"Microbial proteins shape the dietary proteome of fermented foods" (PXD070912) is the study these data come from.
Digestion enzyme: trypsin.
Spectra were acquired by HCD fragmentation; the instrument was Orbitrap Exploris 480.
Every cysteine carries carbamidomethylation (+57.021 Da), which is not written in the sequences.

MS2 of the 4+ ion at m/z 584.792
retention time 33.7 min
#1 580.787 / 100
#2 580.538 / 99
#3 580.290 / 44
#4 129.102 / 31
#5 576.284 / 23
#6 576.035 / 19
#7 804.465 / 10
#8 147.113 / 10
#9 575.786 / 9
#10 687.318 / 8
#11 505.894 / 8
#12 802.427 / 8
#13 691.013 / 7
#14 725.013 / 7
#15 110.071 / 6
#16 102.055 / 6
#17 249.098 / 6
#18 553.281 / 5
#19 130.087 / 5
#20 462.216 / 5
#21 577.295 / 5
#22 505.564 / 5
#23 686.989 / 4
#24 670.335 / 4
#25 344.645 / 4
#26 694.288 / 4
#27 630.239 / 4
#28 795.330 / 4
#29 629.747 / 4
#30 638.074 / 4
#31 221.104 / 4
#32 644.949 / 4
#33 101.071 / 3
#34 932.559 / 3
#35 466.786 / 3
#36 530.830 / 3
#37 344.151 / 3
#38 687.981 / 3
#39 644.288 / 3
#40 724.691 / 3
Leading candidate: QHDQSHGDQNEKKGIMDKIK (prob. 90%)
Modifications: none; Molecular formula: C96H158N32O34S; Theoretical neutral mass: 2335.1339 Da; Cleavages seen: 6 of 19; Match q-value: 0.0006
Marked peaks: [(101.071, "a1"), (102.055, "E immonium"), (110.071, "H immonium"), (129.102, "y1-H2O"), (130.087, "y1-NH3"), (147.113, "y1"), (249.098, "b2-NH3"), (466.786, "y8++"), (530.830, "y9++"), (580.290, "prec-H2O++++"), (580.538, "prec-NH3++++"), (580.787, "prec-NH3++++ iso1"), (629.747, "b11-H2O++"), (630.239, "b11-NH3++"), (691.013, "y18+++"), (694.288, "b12-NH3++"), (802.427, "y14++"), (804.465, "y7"), (932.559, "y8")]